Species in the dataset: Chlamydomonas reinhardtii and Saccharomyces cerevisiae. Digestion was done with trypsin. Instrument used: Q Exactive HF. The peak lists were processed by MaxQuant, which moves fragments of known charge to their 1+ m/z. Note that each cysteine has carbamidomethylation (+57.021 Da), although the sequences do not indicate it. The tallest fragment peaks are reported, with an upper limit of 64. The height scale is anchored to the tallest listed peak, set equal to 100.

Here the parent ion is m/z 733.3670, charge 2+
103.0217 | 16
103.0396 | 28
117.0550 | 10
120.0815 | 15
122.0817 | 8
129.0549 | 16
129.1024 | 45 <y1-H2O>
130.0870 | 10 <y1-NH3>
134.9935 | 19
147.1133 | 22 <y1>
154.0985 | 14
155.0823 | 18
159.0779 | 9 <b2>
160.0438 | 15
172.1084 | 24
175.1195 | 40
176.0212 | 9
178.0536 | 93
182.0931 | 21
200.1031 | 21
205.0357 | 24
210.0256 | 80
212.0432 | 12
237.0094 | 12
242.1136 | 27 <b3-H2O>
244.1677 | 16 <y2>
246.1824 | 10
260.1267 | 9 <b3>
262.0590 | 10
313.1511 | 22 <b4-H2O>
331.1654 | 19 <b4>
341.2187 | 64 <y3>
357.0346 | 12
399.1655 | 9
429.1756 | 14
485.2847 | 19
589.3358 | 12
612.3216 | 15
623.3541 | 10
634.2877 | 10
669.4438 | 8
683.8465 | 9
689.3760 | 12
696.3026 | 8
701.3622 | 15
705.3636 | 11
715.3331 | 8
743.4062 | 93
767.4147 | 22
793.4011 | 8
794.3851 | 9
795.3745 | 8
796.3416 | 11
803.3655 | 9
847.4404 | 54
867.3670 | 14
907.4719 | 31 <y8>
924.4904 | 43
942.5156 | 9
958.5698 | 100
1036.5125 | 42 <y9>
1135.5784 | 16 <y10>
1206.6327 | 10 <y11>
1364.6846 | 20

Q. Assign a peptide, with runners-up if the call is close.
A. ASTAVESLDNHPPK [99%]

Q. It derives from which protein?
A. Inorganic phosphate transporter PHO84 (PHO84, P25297, Saccharomyces cerevisiae), residues 315 to 328.

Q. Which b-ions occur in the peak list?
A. b2, b3 and b4.

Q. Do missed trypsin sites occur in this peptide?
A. No site was missed.

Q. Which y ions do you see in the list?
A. y1, y2, y3, y8, y9, y10 and y11.